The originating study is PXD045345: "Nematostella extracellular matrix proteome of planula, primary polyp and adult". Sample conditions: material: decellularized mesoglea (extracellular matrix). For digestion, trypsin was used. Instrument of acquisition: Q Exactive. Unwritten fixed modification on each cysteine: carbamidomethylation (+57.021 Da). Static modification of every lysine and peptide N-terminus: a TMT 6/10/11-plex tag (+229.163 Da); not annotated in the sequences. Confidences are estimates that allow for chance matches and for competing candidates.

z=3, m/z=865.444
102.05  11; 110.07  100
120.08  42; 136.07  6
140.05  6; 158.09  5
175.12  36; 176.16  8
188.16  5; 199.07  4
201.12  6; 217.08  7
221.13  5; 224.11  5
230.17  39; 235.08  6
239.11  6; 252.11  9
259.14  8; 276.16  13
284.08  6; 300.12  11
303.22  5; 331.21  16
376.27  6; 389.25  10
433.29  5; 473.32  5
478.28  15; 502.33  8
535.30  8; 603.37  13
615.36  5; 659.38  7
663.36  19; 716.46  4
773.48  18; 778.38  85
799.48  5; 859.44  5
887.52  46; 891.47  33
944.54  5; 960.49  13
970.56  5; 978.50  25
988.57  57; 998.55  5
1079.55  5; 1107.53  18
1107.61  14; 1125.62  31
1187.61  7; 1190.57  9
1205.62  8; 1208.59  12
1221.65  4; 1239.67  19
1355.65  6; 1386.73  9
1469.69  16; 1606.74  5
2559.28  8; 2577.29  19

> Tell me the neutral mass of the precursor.
First m/z − 1.00728, then × 3: 2593.310 Da.

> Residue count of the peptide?
Peptide length = 21 residues.

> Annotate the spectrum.
102.05 = immonium E, 110.07 = immonium H, 120.08 = immonium F, 158.09 = y1-NH3, 175.12 = y1, 199.07 = internal SE-H2O, 201.12 = internal IS, 217.08 = internal SE, 224.11 = internal NH-CO, 230.17 = whole tag, 239.11 = internal HT, 252.11 = internal NH, 259.14 = y2-NH3, 276.16 = y2, 303.22 = a1, 331.21 = b1, 389.25 = y3, 478.28 = b2, 502.33 = y4, 535.30 = b3, 603.37 = y5, 663.36 = b4, 716.46 = y6, 773.48 = y7, 778.38 = b5, 859.44 = p-H2O+++, 887.52 = y8, 891.47 = b6, 960.49 = b7-H2O, 970.56 = y9-H2O, 978.50 = b7, 988.57 = y9, 1079.55 = a8, 1107.53 = b8, 1107.61 = y10-H2O, 1125.62 = y10, 1190.57 = b9-H2O, 1208.59 = b9, 1221.65 = y11-H2O, 1239.67 = y11, 1355.65 = b10, 1386.73 = y12, 1469.69 = b11, 1606.74 = b12

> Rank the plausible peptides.
#1 TFGQDISETFNHTNGLTLITR (prob. 99%)

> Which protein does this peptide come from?
Serine/threonine-protein phosphatase (NEMVEDRAFT_v1g195622, A7T2Q5), residues 220 to 240; number of other genes with the same peptide: 1.

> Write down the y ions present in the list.
y1, y2, y3, y4, y5, y6, y7, y8, y9, y10, y11 and y12.

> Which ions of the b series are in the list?
b1, b2, b3, b4, b5, b6, b7, b8, b9, b10, b11 and b12.

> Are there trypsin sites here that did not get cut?
No missed sites.